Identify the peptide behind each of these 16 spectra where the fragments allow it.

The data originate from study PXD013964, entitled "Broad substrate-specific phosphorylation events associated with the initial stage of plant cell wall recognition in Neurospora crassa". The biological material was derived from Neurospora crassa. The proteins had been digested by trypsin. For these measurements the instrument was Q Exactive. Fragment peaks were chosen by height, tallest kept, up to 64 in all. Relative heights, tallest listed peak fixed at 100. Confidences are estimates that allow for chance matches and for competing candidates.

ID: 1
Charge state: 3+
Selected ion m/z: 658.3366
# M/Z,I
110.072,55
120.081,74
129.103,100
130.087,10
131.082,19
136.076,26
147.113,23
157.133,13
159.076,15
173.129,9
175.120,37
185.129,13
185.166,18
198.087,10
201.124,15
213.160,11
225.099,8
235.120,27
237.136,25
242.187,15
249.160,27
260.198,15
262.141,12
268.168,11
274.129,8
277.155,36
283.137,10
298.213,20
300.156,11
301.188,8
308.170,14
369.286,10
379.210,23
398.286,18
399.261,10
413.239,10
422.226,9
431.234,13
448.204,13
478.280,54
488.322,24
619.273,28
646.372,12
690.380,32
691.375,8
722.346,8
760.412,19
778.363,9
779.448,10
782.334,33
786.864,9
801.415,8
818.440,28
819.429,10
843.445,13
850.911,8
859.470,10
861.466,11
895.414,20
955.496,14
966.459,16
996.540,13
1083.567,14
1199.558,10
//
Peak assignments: 175.120 -> y1 +R | 488.322 -> y4 +LVT | 690.380 -> y6 +SD | 818.440 -> y7 +Q | 955.496 -> y8 +H | 1199.558 -> y10 +ED | 722.346 -> y12^2+ +MI | 786.864 -> y13^2+ +E | 850.911 -> y14^2+ +K | 159.076 -> b2 +SA | 801.415 -> y7-17 | 778.363 -> y13-17^2+ | 131.082 -> a2 | 110.072 -> immonium H
Top hit: SALKEMIEDHQSDLVTR with an M+1 precursor
Certainty: confident
Calculated monoisotopic mass: 1970.9731 Da | Matched intensity: 23% | Bonds covered: 10 of 16 | Source protein: Large ribosomal subunit protein uL4m (yml6, V5IMN1) | Residues whose order the peaks leave open: S1-A2, M6-I7, E8-D9, S12-D13, L14-T16

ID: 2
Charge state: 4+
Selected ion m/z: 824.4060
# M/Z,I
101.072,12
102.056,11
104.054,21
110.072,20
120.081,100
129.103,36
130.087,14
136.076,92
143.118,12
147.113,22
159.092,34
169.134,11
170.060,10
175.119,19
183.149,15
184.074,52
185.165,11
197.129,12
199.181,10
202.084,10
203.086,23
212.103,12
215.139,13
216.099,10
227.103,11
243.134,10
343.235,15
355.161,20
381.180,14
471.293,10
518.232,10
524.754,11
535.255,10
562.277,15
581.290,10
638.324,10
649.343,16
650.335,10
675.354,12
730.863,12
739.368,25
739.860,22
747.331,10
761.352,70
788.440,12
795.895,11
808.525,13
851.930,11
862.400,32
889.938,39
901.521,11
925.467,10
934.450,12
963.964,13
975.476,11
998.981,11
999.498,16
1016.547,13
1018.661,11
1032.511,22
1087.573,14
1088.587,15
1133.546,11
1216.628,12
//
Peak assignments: 147.113 -> y1 +K | 535.255 -> y4 +QME | 761.352 -> y6 +PE | 381.180 -> y6^2+ | 862.400 -> y7 +T | 975.476 -> y8 +L | 1032.511 -> y9 +G | 1133.546 -> y10 +T | 638.324 -> b6 | 524.754 -> b9^2+ +WSH | 581.290 -> b10^2+ +I | 739.368 -> b13^2+ +TSQ | 795.895 -> b14^2+ +I | 889.938 -> b16^2+ +GM | 998.981 -> b18^2+ +FA | 129.103 -> y1-18 | 130.087 -> y1-17 | 518.232 -> y4-17 | 963.964 -> y17-17^2+ | 730.863 -> b13-17^2+ | 143.118 -> a2 | 197.129 -> internal IT-18 | 215.139 -> internal IT | 216.099 -> internal SQ | 227.103 -> internal PE | 355.161 -> internal PEQ | 101.072 -> immonium Q | 102.056 -> immonium E | 104.054 -> immonium M | 110.072 -> immonium H | 120.081 -> immonium F | 136.076 -> immonium Y | 159.092 -> immonium W
Top hit: LGSKHDWSHITSQIGMFAYTGLTPEQMEK with an M+2 precursor
Certainty: confident
Calculated monoisotopic mass: 3291.5693 Da | Matched intensity: 63% | Bonds covered: 14 of 28 | Source protein: Aspartate aminotransferase (NCU08411, V5IQA2) | Residues whose order the peaks leave open: L1-D6, W7-H9, T11-Q13, G15-M16, F17-A18, P24-E25, Q26-E28

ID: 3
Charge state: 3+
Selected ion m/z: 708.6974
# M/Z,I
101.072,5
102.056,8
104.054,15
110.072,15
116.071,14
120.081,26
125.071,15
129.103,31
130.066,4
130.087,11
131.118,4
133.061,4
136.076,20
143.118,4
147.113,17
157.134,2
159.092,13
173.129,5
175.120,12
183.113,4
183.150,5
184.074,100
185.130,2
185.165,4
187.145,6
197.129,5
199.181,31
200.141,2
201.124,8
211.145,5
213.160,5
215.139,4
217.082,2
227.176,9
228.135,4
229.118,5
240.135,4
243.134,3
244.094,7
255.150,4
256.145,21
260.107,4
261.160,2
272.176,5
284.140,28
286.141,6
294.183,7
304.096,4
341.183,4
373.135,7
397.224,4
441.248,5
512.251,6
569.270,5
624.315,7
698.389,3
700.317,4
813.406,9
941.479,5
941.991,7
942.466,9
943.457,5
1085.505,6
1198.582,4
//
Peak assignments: 147.113 -> y1 +K | 294.183 -> y2 +F | 441.248 -> y3 +F | 698.389 -> y5 +EK | 813.406 -> y6 +D | 942.466 -> y7 +E | 1085.505 -> y8 +E[+14.0157] | 1198.582 -> y9 +L | 227.176 -> b2 +LL | 129.103 -> y1-18 | 130.087 -> y1-17 | 341.183 -> y5-17^2+ | 199.181 -> a2 | 286.141 -> internal LDG | 304.096 -> internal DGM | 397.224 -> internal LPW | 512.251 -> internal PWLD | 569.270 -> internal PWLDG | 700.317 -> internal PWLDGM | 102.056 -> immonium E | 104.054 -> immonium M | 120.081 -> immonium F | 159.092 -> immonium W
Top hit: LLPWLDGMLE[+14.0157]EDEKFFK
Certainty: likely
Also possible: LLPWLDGMLEE[+14.0157]DEKFFK (unlikely)
Source protein: Fructose-bisphosphate aldolase (fba, P53444)

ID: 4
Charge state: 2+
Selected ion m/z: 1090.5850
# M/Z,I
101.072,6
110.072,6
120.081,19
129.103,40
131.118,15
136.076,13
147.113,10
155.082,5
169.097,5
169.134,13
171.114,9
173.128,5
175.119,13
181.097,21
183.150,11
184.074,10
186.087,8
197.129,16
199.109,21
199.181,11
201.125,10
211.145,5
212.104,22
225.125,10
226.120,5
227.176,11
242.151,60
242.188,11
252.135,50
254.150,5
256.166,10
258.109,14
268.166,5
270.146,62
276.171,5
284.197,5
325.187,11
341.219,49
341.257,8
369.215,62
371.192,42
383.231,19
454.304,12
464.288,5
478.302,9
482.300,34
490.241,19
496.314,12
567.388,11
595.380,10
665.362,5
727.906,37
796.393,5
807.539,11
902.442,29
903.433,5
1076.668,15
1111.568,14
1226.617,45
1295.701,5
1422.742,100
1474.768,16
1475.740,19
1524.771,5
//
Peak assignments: 147.113 -> y1 +K | 665.362 -> y5 | 796.393 -> y6 +M | 1111.568 -> y9 +TTL | 1295.701 -> y11 +AL | 242.151 -> b2 +IQ | 371.192 -> b3 +E | 129.103 -> y1-18 | 225.125 -> b2-17 | 101.072 -> immonium Q | 120.081 -> immonium F
Top hit: IQEVGQGTAALTTLMNEFKK with an M+1 precursor
Certainty: likely

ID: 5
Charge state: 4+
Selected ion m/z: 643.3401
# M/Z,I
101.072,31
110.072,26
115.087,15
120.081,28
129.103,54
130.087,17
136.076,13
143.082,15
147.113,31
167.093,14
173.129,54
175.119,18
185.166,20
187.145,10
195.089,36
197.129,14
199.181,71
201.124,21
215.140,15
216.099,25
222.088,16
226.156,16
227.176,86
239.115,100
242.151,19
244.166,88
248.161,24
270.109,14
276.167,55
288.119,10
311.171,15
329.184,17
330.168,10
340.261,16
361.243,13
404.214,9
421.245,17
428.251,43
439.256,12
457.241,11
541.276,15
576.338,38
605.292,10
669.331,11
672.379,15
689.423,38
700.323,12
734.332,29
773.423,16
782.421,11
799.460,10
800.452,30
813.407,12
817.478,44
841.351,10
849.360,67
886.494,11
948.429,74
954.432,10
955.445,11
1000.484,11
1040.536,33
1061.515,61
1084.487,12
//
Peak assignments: 147.113 -> y1 +K | 248.161 -> y2 +T | 361.243 -> y3 +I | 576.338 -> y5 +SQ | 689.423 -> y6 +L | 817.478 -> y7 +Q | 239.115 -> b2 +TH | 129.103 -> y1-18 | 130.087 -> y1-17 | 799.460 -> y7-18 | 800.452 -> y7-17 | 311.171 -> internal PNV | 329.184 -> internal QLS | 457.241 -> internal NVDK | 101.072 -> immonium Q | 110.072 -> immonium H | 120.081 -> immonium F
Top hit: THPNVDKNVFNSSQAIQLSQITK with an M+1 precursor
Certainty: likely
Also possible: THPNVDKNVFN[+0.9840]SSQAIQLSQITK (unlikely)

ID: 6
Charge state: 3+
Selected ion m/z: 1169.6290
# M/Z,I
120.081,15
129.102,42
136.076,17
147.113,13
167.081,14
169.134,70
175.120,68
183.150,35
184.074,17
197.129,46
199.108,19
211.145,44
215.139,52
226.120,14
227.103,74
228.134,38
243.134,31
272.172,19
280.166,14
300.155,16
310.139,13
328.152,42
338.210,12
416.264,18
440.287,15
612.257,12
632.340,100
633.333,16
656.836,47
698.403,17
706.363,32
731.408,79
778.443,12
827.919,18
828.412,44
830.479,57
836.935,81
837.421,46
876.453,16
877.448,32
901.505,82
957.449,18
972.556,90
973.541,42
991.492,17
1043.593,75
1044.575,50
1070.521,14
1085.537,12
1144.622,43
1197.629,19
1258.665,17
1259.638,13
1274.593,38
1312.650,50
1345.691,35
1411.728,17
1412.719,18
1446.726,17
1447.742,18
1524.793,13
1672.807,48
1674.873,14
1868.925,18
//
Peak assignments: 175.120 -> y1 +R | 416.264 -> y3 +QL | 632.340 -> y5 +SE | 731.408 -> y6 +V | 830.479 -> y7 +V | 901.505 -> y8 +A | 972.556 -> y9 +A | 1043.593 -> y10 +A | 1144.622 -> y11 +T | 1258.665 -> y12 +N | 1345.691 -> y13 +S | 1446.726 -> y14 +T | 836.935 -> y16^2+ +PE | 243.134 -> b2 +EI | 1197.629 -> b11 | 1312.650 -> b12 +D | 656.836 -> b12^2+ | 1411.728 -> b13 +V | 706.363 -> b13^2+ | 1524.793 -> b14 +I | 827.919 -> y16-18^2+ | 828.412 -> y16-17^2+ | 877.448 -> y17-18^2+ | 338.210 -> b3-18 | 215.139 -> a2 | 169.134 -> internal PV-28 | 183.150 -> internal IP-28 | 197.129 -> internal PV | 199.108 -> internal PE-28 | 211.145 -> internal IP | 227.103 -> internal PE | 300.155 -> internal LGE | 310.139 -> internal PET-18 | 328.152 -> internal PET
Top hit: EILGEEGVKEIDVIIPVPETSNTAAAVVSEQLR with an M+1 precursor
Certainty: probable
Also possible: EILGEEGVKEIDVIIPVPETSN[+0.9840]TAAAVVSEQLR (unlikely)
Calculated monoisotopic mass: 3504.8563 Da | Matched intensity: 69% | Bonds covered: 18 of 32 | Source protein: Amidophosphoribosyltransferase (ad-7, F5HFP2) | Residues whose order the peaks leave open: E1-I2, L3-I11, I15-V17, P18-E19, S29-E30, Q31-L32

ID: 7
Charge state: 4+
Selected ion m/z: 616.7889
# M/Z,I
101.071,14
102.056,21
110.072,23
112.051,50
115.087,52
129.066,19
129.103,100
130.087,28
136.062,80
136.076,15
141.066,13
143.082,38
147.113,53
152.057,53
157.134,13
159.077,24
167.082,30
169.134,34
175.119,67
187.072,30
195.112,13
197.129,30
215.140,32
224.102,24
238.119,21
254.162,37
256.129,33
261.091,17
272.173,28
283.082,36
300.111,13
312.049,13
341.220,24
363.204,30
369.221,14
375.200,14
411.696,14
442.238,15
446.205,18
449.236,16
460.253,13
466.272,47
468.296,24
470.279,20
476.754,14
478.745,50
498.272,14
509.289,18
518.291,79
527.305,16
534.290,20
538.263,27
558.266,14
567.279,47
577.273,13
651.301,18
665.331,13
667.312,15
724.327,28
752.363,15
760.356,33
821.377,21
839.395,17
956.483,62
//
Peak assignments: 147.113 -> y1 +K | 449.236 -> y5 | 760.356 -> y8 +SSH | 956.483 -> y10 +PV | 478.745 -> y10^2+ | 442.238 -> y14^3+ | 143.082 -> b2 +AA | 129.103 -> y1-18 | 130.087 -> y1-17 | 115.087 -> a2 | 238.119 -> internal PSA-18 | 256.129 -> internal PSA | 102.056 -> immonium E | 110.072 -> immonium H
Top hit: AAGS[+79.9663]LSEKEGEPSALPVSSHGGSTK with an M+1 precursor
Certainty: possible
Also possible: AAGSLS[+79.9663]EKEGEPSALPVSSHGGSTK with an M+1 precursor (unlikely); AAGSLSEKEGEPS[+79.9663]ALPVSSHGGSTK with an M+1 precursor (unlikely)
Source protein: Multidrug resistance protein MDR (NCU07546, Q7RVS1)

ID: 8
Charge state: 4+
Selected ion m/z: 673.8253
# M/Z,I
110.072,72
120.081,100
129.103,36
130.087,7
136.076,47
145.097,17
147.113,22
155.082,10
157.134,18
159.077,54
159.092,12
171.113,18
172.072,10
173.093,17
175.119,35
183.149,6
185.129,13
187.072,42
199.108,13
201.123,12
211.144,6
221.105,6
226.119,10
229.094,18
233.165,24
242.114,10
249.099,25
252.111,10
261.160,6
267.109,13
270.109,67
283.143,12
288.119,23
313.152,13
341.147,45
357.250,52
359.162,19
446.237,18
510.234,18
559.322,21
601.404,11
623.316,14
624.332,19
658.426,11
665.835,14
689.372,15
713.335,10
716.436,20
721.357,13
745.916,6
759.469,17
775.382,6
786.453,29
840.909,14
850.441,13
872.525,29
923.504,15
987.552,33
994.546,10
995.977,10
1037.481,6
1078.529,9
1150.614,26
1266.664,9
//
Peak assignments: 175.119 -> y1 +R | 510.234 -> y4 +STM[+15.9949] | 623.316 -> y5 +L | 850.441 -> y7 +NL | 665.835 -> y12^2+ | 187.072 -> b2 +DA | 288.119 -> b3 +T | 359.162 -> b4 +A | 446.237 -> y4-64 | 559.322 -> y5-64 | 923.504 -> y8-64 | 994.546 -> y9-64 | 270.109 -> b3-18 | 341.147 -> b4-18 | 159.077 -> a2 | 145.097 -> internal AT-28 | 155.082 -> internal AT-18 | 157.134 -> internal AI-28 | 172.072 -> internal NG | 173.093 -> internal AT | 185.129 -> internal AI | 201.123 -> internal LS | 229.094 -> internal NGG | 233.165 -> internal IF-28 | 252.111 -> internal NH | 261.160 -> internal IF | 110.072 -> immonium H | 120.081 -> immonium F | 136.076 -> immonium Y
Top hit: DATAIFNGGVYNHSNAAHNLLSTM[+15.9949]R with an M+2 precursor
Certainty: likely
Also possible: DATAIFN[+0.9840]GGVYNHSNAAHNLLSTM[+15.9949]R with an M+1 precursor (unlikely)
Source protein: Acyl-CoA desaturase (NCU05259, Q7S8C6)

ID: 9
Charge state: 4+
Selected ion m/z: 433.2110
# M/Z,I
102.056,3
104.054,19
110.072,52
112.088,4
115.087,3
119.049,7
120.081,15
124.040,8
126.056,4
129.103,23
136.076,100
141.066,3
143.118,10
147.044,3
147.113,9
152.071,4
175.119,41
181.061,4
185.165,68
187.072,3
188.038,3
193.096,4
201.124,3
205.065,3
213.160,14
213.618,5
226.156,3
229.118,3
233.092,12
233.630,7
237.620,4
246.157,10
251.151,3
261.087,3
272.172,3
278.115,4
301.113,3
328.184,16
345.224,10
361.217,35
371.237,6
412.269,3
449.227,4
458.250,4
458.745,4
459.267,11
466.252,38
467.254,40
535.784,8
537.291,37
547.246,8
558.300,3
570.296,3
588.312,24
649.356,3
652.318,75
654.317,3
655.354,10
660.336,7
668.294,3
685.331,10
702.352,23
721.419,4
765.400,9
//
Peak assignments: 175.119 -> y1 +R | 371.237 -> y3 +PV | 721.419 -> y6 +HGR | 361.217 -> y6^2+ | 467.254 -> y8^2+ +PD | 535.784 -> y9^2+ +H | 649.356 -> y11^2+ +NL | 458.250 -> y8-18^2+ | 458.745 -> y8-17^2+ | 301.113 -> internal GEN | 102.056 -> immonium E | 104.054 -> immonium M | 110.072 -> immonium H | 112.088 -> immonium R-17
Top hit: MN[+0.9840]GENLHPDHGRPVR
Certainty: possible

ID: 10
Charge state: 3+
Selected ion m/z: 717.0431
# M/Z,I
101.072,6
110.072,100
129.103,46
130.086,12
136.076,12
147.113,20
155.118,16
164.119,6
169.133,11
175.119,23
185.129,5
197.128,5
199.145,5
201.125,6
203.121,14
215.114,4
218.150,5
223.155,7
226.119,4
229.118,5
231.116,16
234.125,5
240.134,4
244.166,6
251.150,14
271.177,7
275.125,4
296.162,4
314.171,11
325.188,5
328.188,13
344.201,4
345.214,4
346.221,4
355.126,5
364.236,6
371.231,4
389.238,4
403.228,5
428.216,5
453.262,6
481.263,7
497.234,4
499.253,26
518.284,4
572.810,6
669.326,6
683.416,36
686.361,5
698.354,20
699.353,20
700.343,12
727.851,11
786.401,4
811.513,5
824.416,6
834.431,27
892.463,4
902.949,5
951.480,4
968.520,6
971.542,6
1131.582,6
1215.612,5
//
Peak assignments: 147.113 -> y1 +K | 683.416 -> y6 | 811.513 -> y7 +K | 971.542 -> y8 +C[+57.0215] | 1215.612 -> y10 +DE | 834.431 -> y14^2+ | 902.949 -> y15^2+ +H | 231.116 -> b2 +VM | 344.201 -> b3 +L | 481.263 -> b4 +H | 403.228 -> b7^2+ +PVQ | 129.103 -> y1-18 | 130.086 -> y1-17 | 727.851 -> y12-17^2+ | 203.121 -> a2 | 453.262 -> a4 | 325.188 -> internal PVQ | 101.072 -> immonium Q | 110.072 -> immonium H
Top hit: VMLHPVQQDEC[+57.0215]KPRPSVK with an M+1 precursor
Certainty: confident
Calculated monoisotopic mass: 2147.0980 Da | Matched intensity: 49% | Bonds covered: 9 of 17 | Source protein: Poly(A)+ RNA export protein (NCU04288, Q7S7P1) | Residues whose order the peaks leave open: V1-M2, P5-Q7, D9-E10, P13-V17

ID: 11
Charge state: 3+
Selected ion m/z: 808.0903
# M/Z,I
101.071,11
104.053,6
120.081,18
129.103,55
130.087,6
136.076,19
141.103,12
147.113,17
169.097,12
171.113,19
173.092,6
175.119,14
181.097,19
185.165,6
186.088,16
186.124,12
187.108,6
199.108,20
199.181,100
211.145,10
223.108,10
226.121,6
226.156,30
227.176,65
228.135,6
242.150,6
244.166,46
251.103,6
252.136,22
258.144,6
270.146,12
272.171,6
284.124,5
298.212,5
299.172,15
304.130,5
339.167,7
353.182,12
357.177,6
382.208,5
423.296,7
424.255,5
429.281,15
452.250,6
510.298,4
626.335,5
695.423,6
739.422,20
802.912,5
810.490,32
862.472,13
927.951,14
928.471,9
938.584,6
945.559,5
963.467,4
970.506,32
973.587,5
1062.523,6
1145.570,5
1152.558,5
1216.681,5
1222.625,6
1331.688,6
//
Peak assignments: 147.113 -> y1 +K | 244.166 -> y2 +P | 429.281 -> y4 +GK | 810.490 -> y8 | 938.584 -> y9 +K | 1216.681 -> y11 +MF | 1331.688 -> y12 +D | 802.912 -> y15^2+ +ADS | 927.951 -> y17^2+ +SY | 963.467 -> y18^2+ +A | 1062.523 -> y20^2+ +PT | 227.176 -> b2 +LI | 298.212 -> b3 +A | 129.103 -> y1-18 | 130.087 -> y1-17 | 226.156 -> y2-18 | 1145.570 -> y22-18^2+ | 199.181 -> a2 | 141.103 -> internal AP-28 | 169.097 -> internal AP | 171.113 -> internal PT-28 | 173.092 -> internal TA | 181.097 -> internal PT-18 | 186.124 -> internal KG | 199.108 -> internal PT | 223.108 -> internal SY-28 | 228.135 -> internal QV | 251.103 -> internal SY | 252.136 -> internal APT-18 | 270.146 -> internal APT | 357.177 -> internal PTAS | 382.208 -> internal GPQV | 101.071 -> immonium Q | 104.053 -> immonium M | 120.081 -> immonium F | 136.076 -> immonium Y
Top hit: LIAPTASYADSDMFKGPQVGKPK with an M+1 precursor
Certainty: confident
Calculated monoisotopic mass: 2420.2410 Da | Matched intensity: 72% | Bonds covered: 12 of 22 | Source protein: aromatic-amino-acid transaminase (NCU09116, V5IRM1) | Residues whose order the peaks leave open: P4-T5, S7-Y8, A9-S11, M13-F14, G16-V19, G20-K21

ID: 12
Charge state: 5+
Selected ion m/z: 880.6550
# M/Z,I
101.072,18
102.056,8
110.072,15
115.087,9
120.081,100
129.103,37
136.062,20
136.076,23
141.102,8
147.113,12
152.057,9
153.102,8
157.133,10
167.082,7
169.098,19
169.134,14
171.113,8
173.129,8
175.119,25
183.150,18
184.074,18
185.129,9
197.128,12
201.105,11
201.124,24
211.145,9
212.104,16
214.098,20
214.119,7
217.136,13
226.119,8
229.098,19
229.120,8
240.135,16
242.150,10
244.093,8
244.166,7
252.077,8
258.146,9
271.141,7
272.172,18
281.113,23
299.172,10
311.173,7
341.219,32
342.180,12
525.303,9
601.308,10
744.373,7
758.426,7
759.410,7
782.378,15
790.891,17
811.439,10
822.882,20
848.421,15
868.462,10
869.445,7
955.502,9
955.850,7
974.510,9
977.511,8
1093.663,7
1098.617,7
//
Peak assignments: 147.113 -> y1 +K | 244.166 -> y2 +P | 341.219 -> y3 +P | 171.113 -> y3^2+ | 525.303 -> y5 +PS | 242.150 -> b2 +LQ | 299.172 -> b3 +G | 868.462 -> b8 | 129.103 -> y1-18 | 101.072 -> immonium Q | 102.056 -> immonium E
Top hit: LQGLVNENVQPMLPNLSELGAKPPQRPVT[+79.9663]PPKAPT[+79.9663]PSPPK with an M+2 precursor
Certainty: likely
Also possible: LQGLVNENVQPMLPNLS[+79.9663]ELGAKPPQRPVTPPKAPT[+79.9663]PSPPK with an M+2 precursor (unlikely)

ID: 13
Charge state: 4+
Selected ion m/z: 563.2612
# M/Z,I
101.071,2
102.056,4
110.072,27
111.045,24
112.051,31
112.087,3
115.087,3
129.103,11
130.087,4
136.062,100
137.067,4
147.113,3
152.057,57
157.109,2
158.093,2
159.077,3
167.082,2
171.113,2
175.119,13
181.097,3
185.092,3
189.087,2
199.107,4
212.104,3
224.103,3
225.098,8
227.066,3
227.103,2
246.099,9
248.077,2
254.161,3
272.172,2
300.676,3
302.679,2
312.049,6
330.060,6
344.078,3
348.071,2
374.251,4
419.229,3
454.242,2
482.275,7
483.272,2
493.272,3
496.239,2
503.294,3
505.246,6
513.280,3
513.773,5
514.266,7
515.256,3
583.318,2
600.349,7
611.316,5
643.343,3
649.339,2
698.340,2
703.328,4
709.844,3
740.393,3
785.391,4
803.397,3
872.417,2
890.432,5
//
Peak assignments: 175.119 -> y1 +R | 374.251 -> y3 +AK | 503.294 -> y4 +E | 600.349 -> y5 +P | 300.676 -> y5^2+ | 649.339 -> y11^2+ | 254.161 -> b2 +RP | 482.275 -> b4 +LD | 611.316 -> b5 +E | 698.340 -> b6 +S | 785.391 -> b7 +S | 157.109 -> y1-18 | 158.093 -> y1-17 | 583.318 -> y5-17 | 101.071 -> immonium Q | 102.056 -> immonium E | 112.087 -> immonium R-17
Top hit: RPLDESSS[+79.9663]PSRNDQPEAKR with an M+1 precursor
Certainty: possible
Also possible: RPLDESSSPS[+79.9663]RNDQPEAKR with an M+1 precursor (unlikely); RPLDESS[+79.9663]SPSRNDQPEAKR with an M+1 precursor (unlikely); RPLDESSSPS[+79.9663]RN[+0.9840]DQPEAKR (unlikely)
Source protein: KH domain RNA binding protein (NCU09237, Q7SCU3)

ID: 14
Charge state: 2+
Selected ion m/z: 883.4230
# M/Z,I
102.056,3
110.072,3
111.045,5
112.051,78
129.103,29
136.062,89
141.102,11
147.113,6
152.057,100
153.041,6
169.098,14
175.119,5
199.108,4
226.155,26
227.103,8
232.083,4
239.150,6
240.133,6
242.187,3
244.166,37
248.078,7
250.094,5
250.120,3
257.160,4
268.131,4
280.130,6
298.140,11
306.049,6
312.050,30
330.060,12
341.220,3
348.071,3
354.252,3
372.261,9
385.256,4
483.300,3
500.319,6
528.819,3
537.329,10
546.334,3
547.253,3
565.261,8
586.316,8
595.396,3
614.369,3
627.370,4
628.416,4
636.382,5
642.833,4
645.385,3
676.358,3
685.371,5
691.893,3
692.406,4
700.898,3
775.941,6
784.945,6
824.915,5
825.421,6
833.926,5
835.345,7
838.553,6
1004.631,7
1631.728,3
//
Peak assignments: 147.113 -> y1 +K | 244.166 -> y2 +P | 372.261 -> y3 +K | 500.319 -> y4 +Q | 628.416 -> y5 +K | 838.553 -> y7 +PI | 169.098 -> b2 +AP | 298.140 -> b3 +E | 129.103 -> y1-18 | 226.155 -> y2-18 | 354.252 -> y3-18 | 1004.631 -> y9-98 | 586.316 -> y10-98^2+ | 685.371 -> y12-98^2+ | 280.130 -> b3-18 | 565.261 -> b6-98 | 141.102 -> a2 | 833.926 -> precursor-98^2+ | 385.256 -> internal KQK | 595.396 -> internal PIKQK | 102.056 -> immonium E
Top hit: APEPTS[+79.9663]PS[+79.9663]PIKQKPK with an M+1 precursor
Certainty: possible
Also possible: APEPT[+79.9663]SPS[+79.9663]PIKQKPK with an M+1 precursor (unlikely)
Source protein: RanBD1 domain-containing protein (NCU06644, Q1K6W4)

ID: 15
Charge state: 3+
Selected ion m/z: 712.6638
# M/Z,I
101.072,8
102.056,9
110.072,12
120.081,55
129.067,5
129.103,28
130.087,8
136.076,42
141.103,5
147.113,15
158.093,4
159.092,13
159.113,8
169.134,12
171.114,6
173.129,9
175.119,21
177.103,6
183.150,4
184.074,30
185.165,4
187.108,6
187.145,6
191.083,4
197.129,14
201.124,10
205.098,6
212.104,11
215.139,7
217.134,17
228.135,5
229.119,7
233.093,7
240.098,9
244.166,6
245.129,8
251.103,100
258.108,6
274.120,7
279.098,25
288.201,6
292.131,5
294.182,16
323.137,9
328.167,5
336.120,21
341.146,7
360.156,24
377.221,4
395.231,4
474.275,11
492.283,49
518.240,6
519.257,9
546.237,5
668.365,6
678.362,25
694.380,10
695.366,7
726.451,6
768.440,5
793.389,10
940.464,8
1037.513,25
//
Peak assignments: 147.113 -> y1 +K | 294.182 -> y2 +F | 395.231 -> y3 +T | 492.283 -> y4 +P | 678.362 -> y5 +W | 793.389 -> y6 +D | 940.464 -> y7 +F | 1037.513 -> y8 +P | 519.257 -> y8^2+ | 279.098 -> b2 +DY | 336.120 -> b3 +G | 129.103 -> y1-18 | 130.087 -> y1-17 | 377.221 -> y3-18 | 474.275 -> y4-18 | 251.103 -> a2 | 159.113 -> internal SV-28 | 177.103 -> internal GF-28 | 187.108 -> internal SV | 201.124 -> internal VE-28 | 205.098 -> internal GF | 217.134 -> internal PF-28 | 229.119 -> internal VE | 240.098 -> internal EQ-18 | 245.129 -> internal PF | 258.108 -> internal EQ | 274.120 -> internal GFS-18 | 292.131 -> internal GFS | 360.156 -> internal PFD | 546.237 -> internal PFDW | 101.072 -> immonium Q | 102.056 -> immonium E | 120.081 -> immonium F | 136.076 -> immonium Y | 159.092 -> immonium W
Top hit: DYGFSVEQTAPFDWPTFK with an M+1 precursor
Certainty: confident
Calculated monoisotopic mass: 2133.9684 Da | Matched intensity: 72% | Bonds covered: 10 of 17 | Source protein: Glutathione reductase (gtr-1, Q873E8) | Residues whose order the peaks leave open: D1-Y2, F4-A10

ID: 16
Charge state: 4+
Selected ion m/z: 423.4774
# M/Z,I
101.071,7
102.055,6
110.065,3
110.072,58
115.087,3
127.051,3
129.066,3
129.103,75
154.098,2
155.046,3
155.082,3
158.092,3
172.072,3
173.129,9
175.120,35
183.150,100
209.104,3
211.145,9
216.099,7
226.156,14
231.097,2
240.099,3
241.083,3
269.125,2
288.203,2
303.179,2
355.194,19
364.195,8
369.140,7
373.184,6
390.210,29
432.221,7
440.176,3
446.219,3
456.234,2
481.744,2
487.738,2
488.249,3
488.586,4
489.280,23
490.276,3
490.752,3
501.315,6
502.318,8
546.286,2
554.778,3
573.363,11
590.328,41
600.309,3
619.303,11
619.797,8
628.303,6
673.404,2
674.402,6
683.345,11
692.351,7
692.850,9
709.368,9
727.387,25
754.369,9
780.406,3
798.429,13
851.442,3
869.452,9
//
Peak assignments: 175.120 -> y1 +R | 303.179 -> y2 +Q | 390.210 -> y3 +S | 489.280 -> y4 +V | 590.328 -> y5 +T | 727.387 -> y6 +H | 364.195 -> y6^2+ | 798.429 -> y7 +A | 869.452 -> y8 +A | 628.303 -> y11^2+ +EEQ | 692.351 -> y12^2+ +K | 211.145 -> b2 +PI | 158.092 -> y1-17 | 373.184 -> y3-17 | 709.368 -> y6-18 | 355.194 -> y6-18^2+ | 780.406 -> y7-18 | 851.442 -> y8-18 | 490.752 -> y9-17^2+ | 554.778 -> y10-18^2+ | 619.303 -> y11-18^2+ | 619.797 -> y11-17^2+ | 683.345 -> y12-18^2+ | 183.150 -> a2 | 209.104 -> internal AH | 216.099 -> internal SQ | 226.156 -> internal PK | 101.071 -> immonium Q | 102.055 -> immonium E | 110.072 -> immonium H | 692.850 -> y12^2+ isotope
Top hit: PIPKEEQAAHTVSQR
Certainty: confident
Calculated monoisotopic mass: 1689.8798 Da | Matched intensity: 71% | Bonds covered: 11 of 14 | Source protein: NADH-ubiquinone reductase complex 1 MLRQ subunit (NCU06740, Q1K8U3) | Residues whose order the peaks leave open: P1-I2, E5-Q7